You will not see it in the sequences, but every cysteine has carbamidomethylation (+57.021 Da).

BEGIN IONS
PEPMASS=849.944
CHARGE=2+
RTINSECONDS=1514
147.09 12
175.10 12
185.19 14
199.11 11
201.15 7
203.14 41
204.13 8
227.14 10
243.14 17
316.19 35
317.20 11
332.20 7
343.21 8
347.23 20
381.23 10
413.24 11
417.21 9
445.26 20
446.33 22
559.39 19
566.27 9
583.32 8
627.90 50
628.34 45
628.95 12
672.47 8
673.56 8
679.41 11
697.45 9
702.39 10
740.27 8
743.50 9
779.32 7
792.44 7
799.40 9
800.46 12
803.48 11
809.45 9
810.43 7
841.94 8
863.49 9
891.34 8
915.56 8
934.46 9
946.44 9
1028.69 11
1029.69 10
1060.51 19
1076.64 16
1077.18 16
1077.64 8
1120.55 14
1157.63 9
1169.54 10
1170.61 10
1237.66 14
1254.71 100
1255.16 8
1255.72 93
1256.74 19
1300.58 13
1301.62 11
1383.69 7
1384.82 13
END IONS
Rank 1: MAIEPENNGAIIVAEK
Certainty: confident
Competing matches: none in contention
Formula: C73H123N19O25S
Monoisotopic mass: 1697.8658 Da
Cleavages seen: 12 of 15
From protein: Biotin--acetyl-CoA-carboxylase ligase (Nmar_0984, A9A3E8)
Protein positions: 107-122
Taxon: Nitrosopumilus maritimus
Stretches of unproven order: M1-A2, A14-E15
Assigned peaks:
1254.71: y12
627.90: y12++
203.14: b2
316.19: b3
446.33: y4
445.26: b4
347.23: y3
559.39: y5
1237.66: y12-NH3
185.19: b2-H2O
800.46: y8
175.10: a2
147.09: y1
1028.69: y10
743.50: y7
417.21: a4
1157.63: y11
672.47: y6
1383.69: y13

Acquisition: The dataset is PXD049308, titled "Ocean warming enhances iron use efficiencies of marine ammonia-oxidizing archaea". Source organism: Nitrosopumilus maritimus SCM1. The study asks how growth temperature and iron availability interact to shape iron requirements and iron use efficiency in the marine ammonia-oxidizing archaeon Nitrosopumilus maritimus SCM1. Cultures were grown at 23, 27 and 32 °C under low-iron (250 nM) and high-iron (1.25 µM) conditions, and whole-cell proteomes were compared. Peptides were generated by digestion with trypsin. These spectra were measured on Orbitrap Fusion. MS2 resolution: low (0.5 m/z tolerance).